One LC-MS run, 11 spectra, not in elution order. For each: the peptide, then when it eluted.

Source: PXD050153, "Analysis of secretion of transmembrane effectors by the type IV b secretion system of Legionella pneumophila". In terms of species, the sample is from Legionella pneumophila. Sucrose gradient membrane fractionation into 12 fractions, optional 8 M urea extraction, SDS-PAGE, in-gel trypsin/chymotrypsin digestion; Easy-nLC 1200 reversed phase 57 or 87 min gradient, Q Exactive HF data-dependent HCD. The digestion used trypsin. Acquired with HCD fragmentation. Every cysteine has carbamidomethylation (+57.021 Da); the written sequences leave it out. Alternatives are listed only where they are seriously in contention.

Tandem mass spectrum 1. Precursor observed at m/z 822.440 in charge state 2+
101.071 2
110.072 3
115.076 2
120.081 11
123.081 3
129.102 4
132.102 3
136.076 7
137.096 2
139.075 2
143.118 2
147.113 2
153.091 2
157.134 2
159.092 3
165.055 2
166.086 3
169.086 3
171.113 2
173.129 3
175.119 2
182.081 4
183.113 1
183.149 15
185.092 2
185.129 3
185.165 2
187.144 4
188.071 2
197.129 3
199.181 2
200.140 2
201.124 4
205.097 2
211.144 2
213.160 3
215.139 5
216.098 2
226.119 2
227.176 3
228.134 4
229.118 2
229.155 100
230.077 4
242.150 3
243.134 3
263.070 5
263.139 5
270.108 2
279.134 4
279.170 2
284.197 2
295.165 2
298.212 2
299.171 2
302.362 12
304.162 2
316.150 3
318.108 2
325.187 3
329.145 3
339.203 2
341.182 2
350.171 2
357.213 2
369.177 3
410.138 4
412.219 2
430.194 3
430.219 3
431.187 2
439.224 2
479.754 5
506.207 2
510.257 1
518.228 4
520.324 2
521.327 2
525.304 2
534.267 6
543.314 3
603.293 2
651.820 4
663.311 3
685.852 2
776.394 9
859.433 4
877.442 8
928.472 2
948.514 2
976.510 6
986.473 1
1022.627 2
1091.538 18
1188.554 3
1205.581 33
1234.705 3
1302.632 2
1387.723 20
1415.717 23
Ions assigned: 132.102 = y1; 136.076 = immonium Y; 173.129 = int. TV-CO; 183.113 = int. TV-H2O; 187.144 = int. IT-CO; 197.129 = int. IT-H2O; 201.124 = int. TV; 211.144 = y2-H2O; 215.139 = int. IT; 229.155 = y2; 230.077 = int. DN; 243.134 = int. EI; 263.139 = int. VY; 316.150 = int. TVD; 325.187 = int. NPI; 329.145 = int. VDN; 430.194 = int. TVDN; 430.219 = b7-H2O^2+; 439.224 = b7^2+; 479.754 = b8-H2O^2+; 534.267 = b4; 603.293 = b10^2+; 651.820 = b11^2+; 663.311 = b5; 776.394 = b6; 859.433 = b7-H2O; 877.442 = b7; 948.514 = a8; 976.510 = b8; 1091.538 = b9; 1188.554 = b10-NH3; 1205.581 = b10; 1302.632 = b11; 1387.723 = a12; 1415.717 = b12
Ranking:
  RVYDEITVDNPIPL | almost certain, 99%
RT: 41.6 min

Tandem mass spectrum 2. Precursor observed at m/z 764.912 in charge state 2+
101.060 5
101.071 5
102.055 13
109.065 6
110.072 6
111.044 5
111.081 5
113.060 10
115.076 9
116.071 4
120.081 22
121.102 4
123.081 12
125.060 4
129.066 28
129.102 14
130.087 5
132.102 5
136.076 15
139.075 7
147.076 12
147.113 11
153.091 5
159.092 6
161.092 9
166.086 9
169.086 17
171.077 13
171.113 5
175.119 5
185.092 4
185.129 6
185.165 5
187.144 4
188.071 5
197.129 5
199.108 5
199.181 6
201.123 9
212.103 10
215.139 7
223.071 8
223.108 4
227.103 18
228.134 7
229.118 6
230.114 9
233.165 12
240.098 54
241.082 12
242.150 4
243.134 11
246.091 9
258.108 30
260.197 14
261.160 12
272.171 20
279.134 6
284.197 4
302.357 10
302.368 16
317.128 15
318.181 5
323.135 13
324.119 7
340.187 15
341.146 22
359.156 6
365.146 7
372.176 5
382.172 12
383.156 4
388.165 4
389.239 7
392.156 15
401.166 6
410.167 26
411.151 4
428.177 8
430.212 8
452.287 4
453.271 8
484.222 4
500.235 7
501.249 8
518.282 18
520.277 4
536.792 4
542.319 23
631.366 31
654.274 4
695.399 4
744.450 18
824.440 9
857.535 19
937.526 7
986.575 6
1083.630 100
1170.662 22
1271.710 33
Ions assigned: 101.071 = immonium Q; 102.055 = a1; 129.102 = y1-H2O; 130.087 = y1-NH3; 147.113 = y1; 185.092 = int. SP; 199.108 = int. PQ[Deamidated]-CO; 215.139 = int. Q[Deamidated]L-CO; 227.103 = int. PQ[Deamidated]; 230.114 = a2; 240.098 = b2-H2O; 241.082 = b2-NH3; 243.134 = int. Q[Deamidated]L; 258.108 = b2; 260.197 = y2; 340.187 = int. PQ[Deamidated]L; 341.146 = b3-H2O; 359.156 = b3; 372.176 = int. IEE; 389.239 = y3; 428.177 = b4-H2O; 453.271 = int. PQ[Deamidated]LI; 518.282 = y4; 542.319 = y9^2+; 631.366 = y5; 654.274 = b6-H2O; 695.399 = int. PQ[Deamidated]LIIE; 744.450 = y6; 857.535 = y7; 986.575 = y8; 1083.630 = y9; 1170.662 = y10; 1271.710 = y11
Ranking:
  EQTSPQ[Deamidated]LIIEELK | almost certain, 99%
RT: 43.2 min

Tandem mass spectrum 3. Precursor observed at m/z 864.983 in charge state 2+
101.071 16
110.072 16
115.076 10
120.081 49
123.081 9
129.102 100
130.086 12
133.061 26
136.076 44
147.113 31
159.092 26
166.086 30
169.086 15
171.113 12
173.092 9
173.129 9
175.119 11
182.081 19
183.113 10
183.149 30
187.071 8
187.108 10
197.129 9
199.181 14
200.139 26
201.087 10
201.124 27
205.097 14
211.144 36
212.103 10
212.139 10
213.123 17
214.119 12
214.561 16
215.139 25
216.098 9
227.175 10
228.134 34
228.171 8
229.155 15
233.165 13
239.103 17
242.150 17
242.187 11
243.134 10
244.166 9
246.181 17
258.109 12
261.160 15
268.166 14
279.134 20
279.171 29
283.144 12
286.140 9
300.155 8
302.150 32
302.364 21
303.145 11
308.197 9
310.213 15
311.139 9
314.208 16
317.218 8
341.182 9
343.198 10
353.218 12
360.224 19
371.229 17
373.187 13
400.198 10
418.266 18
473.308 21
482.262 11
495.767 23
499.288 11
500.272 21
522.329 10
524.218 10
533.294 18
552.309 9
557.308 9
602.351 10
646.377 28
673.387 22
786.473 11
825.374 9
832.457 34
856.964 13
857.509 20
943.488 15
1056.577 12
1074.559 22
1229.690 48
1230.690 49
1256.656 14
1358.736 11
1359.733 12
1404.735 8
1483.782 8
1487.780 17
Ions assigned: 101.071 = immonium Q; 120.081 = immonium F; 129.102 = y1-H2O; 130.086 = y1-NH3; 147.113 = y1; 228.171 = y2-H2O; 229.155 = y2-NH3; 242.187 = b2; 246.181 = y2; 343.198 = y3-NH3; 353.218 = b3-H2O; 360.224 = y3; 371.229 = b3; 373.187 = int. PFQ; 473.308 = y4; 482.262 = b4-H2O; 500.272 = b4; 557.308 = int. PFQAI; 602.351 = y5; 673.387 = y6; 786.473 = y7; 857.509 = y8; 943.488 = b8; 1056.577 = b9; 1229.690 = y11; 1230.690 = y11 iso1; 1256.656 = b11; 1358.736 = y12; 1359.733 = y12 iso1; 1483.782 = b13; 1487.780 = y13
Ranking:
  KIQ[Deamidated]EPFQAIAELNVK | almost certain, 99%
RT: 40.4 min

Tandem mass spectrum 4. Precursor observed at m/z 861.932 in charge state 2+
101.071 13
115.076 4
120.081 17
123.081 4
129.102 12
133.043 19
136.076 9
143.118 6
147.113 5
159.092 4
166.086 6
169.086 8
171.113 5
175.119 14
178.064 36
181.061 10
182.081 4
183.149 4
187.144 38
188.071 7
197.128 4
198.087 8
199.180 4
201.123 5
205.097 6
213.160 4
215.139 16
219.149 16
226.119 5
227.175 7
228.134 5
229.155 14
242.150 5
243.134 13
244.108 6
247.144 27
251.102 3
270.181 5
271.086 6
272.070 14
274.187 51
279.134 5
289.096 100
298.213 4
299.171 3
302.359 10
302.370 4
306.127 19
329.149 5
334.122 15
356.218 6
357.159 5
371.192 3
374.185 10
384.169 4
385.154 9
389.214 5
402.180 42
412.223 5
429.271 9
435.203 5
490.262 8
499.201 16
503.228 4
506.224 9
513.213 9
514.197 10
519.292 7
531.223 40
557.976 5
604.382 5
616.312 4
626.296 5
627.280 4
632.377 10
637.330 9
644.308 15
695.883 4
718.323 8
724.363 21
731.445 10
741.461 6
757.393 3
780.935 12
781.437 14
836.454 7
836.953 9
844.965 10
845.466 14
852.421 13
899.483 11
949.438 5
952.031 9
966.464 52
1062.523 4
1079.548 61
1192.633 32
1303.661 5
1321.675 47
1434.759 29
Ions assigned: 101.071 = immonium Q; 120.081 = immonium F; 133.043 = a1; 175.119 = y1; 199.180 = int. II-CO; 215.139 = int. IE-CO; 227.175 = int. II; 228.134 = int. IN; 242.150 = int. QI; 243.134 = int. IE; 271.086 = b2-H2O; 272.070 = b2-NH3; 274.187 = y2; 289.096 = b2; 356.218 = int. IEI; 371.192 = int. QIE; 374.185 = a3; 384.169 = b3-H2O; 385.154 = b3-NH3; 389.214 = y3; 402.180 = b3; 490.262 = y4; 503.228 = a4; 513.213 = b4-H2O; 514.197 = b4-NH3; 531.223 = b4; 616.312 = a5; 626.296 = b5-H2O; 627.280 = b5-NH3; 637.330 = y5; 644.308 = b5; 724.363 = y6; 757.393 = b6; 852.421 = y7; 949.438 = y8-NH3; 966.464 = y8; 1062.523 = y9-NH3; 1079.548 = y9; 1192.633 = y10; 1303.661 = y11-H2O; 1321.675 = y11; 1434.759 = y12
Ranking:
  CQIEIINQSFTDVR | almost certain, 99%
RT: 35.8 min

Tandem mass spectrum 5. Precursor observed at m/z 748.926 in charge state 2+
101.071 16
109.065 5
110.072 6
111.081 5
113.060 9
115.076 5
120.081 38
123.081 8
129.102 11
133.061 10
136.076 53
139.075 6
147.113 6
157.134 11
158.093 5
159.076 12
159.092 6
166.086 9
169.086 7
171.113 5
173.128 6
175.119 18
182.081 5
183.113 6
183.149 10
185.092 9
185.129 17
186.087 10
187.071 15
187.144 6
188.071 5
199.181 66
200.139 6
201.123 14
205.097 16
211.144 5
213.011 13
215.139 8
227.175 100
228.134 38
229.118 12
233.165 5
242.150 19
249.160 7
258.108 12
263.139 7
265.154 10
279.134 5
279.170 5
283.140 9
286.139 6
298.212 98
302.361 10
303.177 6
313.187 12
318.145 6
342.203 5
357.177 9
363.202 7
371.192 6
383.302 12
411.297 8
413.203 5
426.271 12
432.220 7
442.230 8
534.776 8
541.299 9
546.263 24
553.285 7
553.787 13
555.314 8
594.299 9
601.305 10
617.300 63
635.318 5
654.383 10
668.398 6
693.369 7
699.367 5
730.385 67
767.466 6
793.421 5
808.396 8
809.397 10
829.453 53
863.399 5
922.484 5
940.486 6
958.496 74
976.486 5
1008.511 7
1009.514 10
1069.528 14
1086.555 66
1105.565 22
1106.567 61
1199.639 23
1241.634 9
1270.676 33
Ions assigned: 101.071 = immonium Q; 157.134 = int. LA-CO; 158.093 = y1-NH3; 175.119 = y1; 185.129 = int. LA; 186.087 = int. AN; 199.181 = a2; 201.123 = int. EV-CO; 227.175 = b2; 229.118 = int. EV; 242.150 = int. LQ; 258.108 = int. QE; 298.212 = b3; 303.177 = y2; 313.187 = int. ALQ; 342.203 = int. EVI; 357.177 = int. QEV; 371.192 = int. LQE; 383.302 = a4; 411.297 = b4; 426.271 = int. LALQ; 432.220 = y3; 442.230 = int. ALQE; 534.776 = y9-H2O^2+; 546.263 = y4; 617.300 = y5; 668.398 = b6; 730.385 = y6; 767.466 = b7; 829.453 = y7; 940.486 = y8-H2O; 958.496 = y8; 1069.528 = y9-NH3; 1086.555 = y9; 1199.639 = y10; 1270.676 = y11
Ranking:
  ILALQEVIANQ[Deamidated]QR | highly likely, 85%
  ILALQEVIANQQ[Deamidated]R | less likely, 10%
The doubt is over which residue is modified.
RT: 39.3 min

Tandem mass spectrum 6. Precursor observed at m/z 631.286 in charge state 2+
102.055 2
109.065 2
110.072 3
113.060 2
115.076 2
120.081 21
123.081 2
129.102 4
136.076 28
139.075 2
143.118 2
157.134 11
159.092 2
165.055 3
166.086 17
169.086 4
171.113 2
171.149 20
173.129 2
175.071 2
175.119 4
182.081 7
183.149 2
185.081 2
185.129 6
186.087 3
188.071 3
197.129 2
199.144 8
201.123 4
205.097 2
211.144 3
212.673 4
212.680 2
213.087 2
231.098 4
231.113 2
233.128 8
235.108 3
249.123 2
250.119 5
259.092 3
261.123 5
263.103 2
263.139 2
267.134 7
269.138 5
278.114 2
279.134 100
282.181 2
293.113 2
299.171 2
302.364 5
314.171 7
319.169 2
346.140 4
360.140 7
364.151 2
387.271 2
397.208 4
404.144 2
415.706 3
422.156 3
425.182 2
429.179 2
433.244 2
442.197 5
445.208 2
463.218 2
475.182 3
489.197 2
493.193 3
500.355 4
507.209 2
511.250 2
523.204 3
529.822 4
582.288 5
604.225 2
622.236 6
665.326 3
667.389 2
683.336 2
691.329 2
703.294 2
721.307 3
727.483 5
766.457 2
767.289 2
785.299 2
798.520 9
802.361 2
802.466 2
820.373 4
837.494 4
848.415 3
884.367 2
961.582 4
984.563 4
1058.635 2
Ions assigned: 102.055 = immonium E; 120.081 = immonium F; 136.076 = immonium Y; 171.149 = a2; 182.081 = y1; 199.144 = b2; 213.087 = int. TE-H2O; 231.098 = int. TE; 231.113 = int. FT-H2O; 235.108 = int. DF-CO; 249.123 = int. FT; 259.092 = int. EE; 261.123 = y2-H2O; 263.103 = int. DF; 279.134 = y2; 293.113 = int. EY; 314.171 = b3; 346.140 = int. DFT-H2O; 360.140 = int. TEE; 364.151 = int. DFT; 404.144 = int. EEY-H2O; 422.156 = int. EEY; 442.197 = y3; 463.218 = int. VDFT; 493.193 = int. DFTE; 507.209 = int. FTEE; 523.204 = int. TEEY; 691.329 = b6; 802.361 = b7-H2O; 820.373 = b7
Ranking:
  VVDFTEEYPY | almost certain, 99%
RT: 37.7 min

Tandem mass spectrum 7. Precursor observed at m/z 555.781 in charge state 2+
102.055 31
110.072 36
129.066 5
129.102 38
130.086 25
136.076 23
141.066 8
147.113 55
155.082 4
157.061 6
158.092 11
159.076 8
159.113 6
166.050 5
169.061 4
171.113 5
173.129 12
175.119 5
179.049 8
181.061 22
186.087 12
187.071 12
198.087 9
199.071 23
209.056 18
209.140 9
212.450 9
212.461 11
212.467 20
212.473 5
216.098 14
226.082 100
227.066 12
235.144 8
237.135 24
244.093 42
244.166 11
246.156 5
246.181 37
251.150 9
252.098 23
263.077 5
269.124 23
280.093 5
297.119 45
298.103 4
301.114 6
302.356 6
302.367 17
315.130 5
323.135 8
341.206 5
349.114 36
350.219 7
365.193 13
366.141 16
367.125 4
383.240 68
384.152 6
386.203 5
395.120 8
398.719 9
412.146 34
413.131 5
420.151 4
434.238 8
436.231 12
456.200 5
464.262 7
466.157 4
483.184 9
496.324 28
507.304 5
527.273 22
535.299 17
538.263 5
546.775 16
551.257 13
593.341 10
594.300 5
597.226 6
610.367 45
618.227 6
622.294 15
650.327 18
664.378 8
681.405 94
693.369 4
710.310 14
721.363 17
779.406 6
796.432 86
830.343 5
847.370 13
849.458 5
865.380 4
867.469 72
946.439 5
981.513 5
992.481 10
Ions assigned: 102.055 = a1; 110.072 = immonium H; 129.102 = y1-H2O; 130.086 = y1-NH3; 147.113 = y1; 158.092 = int. NA-CO; 159.076 = int. AD-CO; 186.087 = int. NA; 187.071 = int. AD; 209.140 = int. HV-CO; 216.098 = a2; 226.082 = b2-H2O; 227.066 = b2-NH3; 237.135 = int. HV; 244.093 = b2; 246.181 = y2; 251.150 = int. LH; 297.119 = b3-H2O; 298.103 = b3-NH3; 301.114 = int. NAD; 315.130 = b3; 341.206 = y6^2+; 350.219 = int. LHV; 365.193 = int. NLH; 383.240 = y3; 398.719 = y7^2+; 412.146 = b4-H2O; 413.131 = b4-NH3; 434.238 = y8^2+; 436.231 = int. ANLH; 464.262 = int. NLHV; 483.184 = b5-H2O; 496.324 = y4; 546.775 = precursor-H2O^2+; 593.341 = y5-NH3; 597.226 = b6-H2O; 610.367 = y5; 664.378 = y6-NH3; 681.405 = y6; 710.310 = b7-H2O; 779.406 = y7-NH3; 796.432 = y7; 847.370 = b8-H2O; 849.458 = y8-H2O; 865.380 = b8; 867.469 = y8; 946.439 = b9-H2O; 981.513 = y9
Ranking:
  Q[Deamidated]NADANLHVK | highly likely, 90%
  QN[Deamidated]ADANLHVK | less likely, 5%
The doubt is over which residue is modified.
RT: 10.5 min

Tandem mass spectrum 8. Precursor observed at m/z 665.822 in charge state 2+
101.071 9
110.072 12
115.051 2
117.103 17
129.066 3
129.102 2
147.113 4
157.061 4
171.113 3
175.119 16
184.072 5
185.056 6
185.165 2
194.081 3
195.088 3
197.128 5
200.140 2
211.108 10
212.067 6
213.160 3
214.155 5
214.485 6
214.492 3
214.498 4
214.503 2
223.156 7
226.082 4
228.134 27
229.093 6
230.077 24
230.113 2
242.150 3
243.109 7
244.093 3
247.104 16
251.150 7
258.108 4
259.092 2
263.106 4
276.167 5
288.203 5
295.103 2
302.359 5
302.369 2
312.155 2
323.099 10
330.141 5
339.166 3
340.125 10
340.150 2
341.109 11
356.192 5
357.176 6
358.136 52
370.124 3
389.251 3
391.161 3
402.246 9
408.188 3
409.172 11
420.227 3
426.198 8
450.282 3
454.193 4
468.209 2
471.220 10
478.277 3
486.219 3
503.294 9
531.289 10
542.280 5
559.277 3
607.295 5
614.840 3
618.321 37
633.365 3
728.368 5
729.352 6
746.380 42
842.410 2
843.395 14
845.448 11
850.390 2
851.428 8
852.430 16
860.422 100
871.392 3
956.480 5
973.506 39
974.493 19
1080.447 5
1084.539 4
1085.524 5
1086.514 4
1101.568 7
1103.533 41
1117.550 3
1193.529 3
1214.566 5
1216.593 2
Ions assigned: 101.071 = immonium Q; 175.119 = y1; 200.140 = int. IN-CO; 212.067 = b2-H2O; 214.155 = int. QI-CO; 228.134 = int. IN; 230.077 = b2; 242.150 = int. QI; 243.109 = int. NQ; 244.093 = int. N[Deamidated]Q; 288.203 = y2; 330.141 = a3; 340.125 = b3-H2O; 341.109 = b3-NH3; 356.192 = int. QIN; 357.176 = int. N[Deamidated]QI; 358.136 = b3; 402.246 = y3; 454.193 = b4-NH3; 471.220 = b4; 531.289 = y4; 542.280 = y9-H2O^2+; 618.321 = y5; 728.368 = y6-H2O; 729.352 = y6-NH3; 746.380 = y6; 842.410 = y7-H2O; 843.395 = y7-NH3; 860.422 = y7; 956.480 = y8-NH3; 973.506 = y8; 1084.539 = y9-NH3; 1101.568 = y9; 1216.593 = y10
Ranking:
  NN[Deamidated]QINQSENLR | highly likely, 85%
  N[Deamidated]NQINQSENLR | less likely, 10%
The doubt is over which residue is modified.
RT: 14.8 min

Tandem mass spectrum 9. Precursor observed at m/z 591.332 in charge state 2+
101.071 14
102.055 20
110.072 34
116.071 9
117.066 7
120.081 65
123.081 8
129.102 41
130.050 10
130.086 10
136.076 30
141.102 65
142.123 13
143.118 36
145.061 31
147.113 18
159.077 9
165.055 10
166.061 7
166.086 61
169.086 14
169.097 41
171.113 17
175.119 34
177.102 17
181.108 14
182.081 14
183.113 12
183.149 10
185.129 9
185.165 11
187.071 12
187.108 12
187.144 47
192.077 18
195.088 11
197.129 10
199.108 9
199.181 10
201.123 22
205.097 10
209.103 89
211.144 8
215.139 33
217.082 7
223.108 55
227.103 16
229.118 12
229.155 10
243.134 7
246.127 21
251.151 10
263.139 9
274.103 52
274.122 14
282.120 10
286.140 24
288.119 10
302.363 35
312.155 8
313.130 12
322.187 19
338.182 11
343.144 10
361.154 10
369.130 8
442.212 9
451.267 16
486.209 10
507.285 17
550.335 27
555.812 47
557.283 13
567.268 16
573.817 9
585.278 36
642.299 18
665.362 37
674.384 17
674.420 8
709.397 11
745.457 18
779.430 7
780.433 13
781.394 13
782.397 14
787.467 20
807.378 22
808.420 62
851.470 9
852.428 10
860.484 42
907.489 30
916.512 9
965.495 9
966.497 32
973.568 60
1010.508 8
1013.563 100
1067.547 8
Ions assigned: 102.055 = immonium E; 141.102 = a2; 169.097 = b2; 175.119 = y1; 507.285 = y9^2+; 555.812 = y10^2+; 674.384 = y6; 787.467 = y7; 916.512 = y8; 1013.563 = y9
Ranking:
  APPQ[Deamidated]ISAEVLR | almost certain, 99%
RT: 28.5 min

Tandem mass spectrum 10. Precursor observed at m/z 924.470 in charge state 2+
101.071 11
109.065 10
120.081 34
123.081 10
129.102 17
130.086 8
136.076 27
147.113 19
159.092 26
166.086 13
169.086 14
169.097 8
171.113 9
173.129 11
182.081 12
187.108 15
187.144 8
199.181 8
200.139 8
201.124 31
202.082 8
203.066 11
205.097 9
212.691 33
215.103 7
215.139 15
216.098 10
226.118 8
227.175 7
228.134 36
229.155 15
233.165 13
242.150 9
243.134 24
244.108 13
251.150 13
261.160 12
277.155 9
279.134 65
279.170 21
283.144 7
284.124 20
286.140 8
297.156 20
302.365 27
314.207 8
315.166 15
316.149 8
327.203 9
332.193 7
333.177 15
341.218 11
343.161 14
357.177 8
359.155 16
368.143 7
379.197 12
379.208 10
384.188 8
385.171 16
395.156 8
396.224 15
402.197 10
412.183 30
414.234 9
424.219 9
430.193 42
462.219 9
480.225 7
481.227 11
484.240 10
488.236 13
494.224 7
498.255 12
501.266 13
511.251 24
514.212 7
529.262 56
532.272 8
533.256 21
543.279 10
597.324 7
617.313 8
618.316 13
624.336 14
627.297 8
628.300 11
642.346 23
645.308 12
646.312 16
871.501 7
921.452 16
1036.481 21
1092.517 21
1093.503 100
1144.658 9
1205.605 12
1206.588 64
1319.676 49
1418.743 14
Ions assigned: 129.102 = y1-H2O; 130.086 = y1-NH3; 147.113 = y1; 203.066 = b2; 228.134 = int. VGA; 284.124 = b3-H2O; 286.140 = int. LGD; 315.166 = y3-H2O; 316.149 = y3-NH3; 327.203 = int. VGAV; 333.177 = y3; 341.218 = int. GAVI; 359.155 = b4; 402.197 = a5; 412.183 = b5-H2O; 430.193 = b5; 462.219 = y4; 501.266 = a6; 511.251 = b6-H2O; 529.262 = b6; 533.256 = y5; 624.336 = b7-H2O; 642.346 = b7; 921.452 = y9; 1036.481 = y10; 1093.503 = y11; 1206.588 = y12; 1319.676 = y13; 1418.743 = y14
Ranking:
  DSVGAVILGDSSTLAEGQ[Deamidated]K | highly likely, 95%
RT: 37.9 min

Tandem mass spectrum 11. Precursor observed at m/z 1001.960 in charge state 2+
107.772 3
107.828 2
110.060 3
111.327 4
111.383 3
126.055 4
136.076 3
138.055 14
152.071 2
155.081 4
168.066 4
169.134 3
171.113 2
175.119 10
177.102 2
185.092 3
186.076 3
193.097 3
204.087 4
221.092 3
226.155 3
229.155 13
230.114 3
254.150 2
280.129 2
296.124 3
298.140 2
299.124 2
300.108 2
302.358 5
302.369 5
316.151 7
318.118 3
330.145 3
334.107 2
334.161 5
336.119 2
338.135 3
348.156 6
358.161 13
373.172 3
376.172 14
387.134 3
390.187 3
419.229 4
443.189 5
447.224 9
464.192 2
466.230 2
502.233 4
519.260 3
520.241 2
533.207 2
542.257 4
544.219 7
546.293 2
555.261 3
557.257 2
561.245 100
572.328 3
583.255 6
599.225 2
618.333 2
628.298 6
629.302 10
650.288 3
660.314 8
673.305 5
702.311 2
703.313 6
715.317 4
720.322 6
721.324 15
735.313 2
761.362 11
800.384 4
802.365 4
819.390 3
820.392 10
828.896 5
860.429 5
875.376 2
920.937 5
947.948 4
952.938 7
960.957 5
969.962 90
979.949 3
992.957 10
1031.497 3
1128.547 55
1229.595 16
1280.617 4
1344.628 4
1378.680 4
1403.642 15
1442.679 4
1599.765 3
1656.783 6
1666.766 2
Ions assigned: 175.119 = y1; 230.114 = b3; 254.150 = int. GPV; 387.134 = int. PCE; 464.192 = y3; 544.219 = y4-NH3; 555.261 = int. PVCTP; 561.245 = y4; 660.314 = y5; 761.362 = y6; 860.429 = y7; 875.376 = b9; 992.957 = precursor-H2O^2+; 1031.497 = y9; 1128.547 = y10; 1229.595 = y11; 1442.679 = b15
Ranking:
  AGTMGPVCTPGNVTVPCER | almost certain, 99%
RT: 23.7 min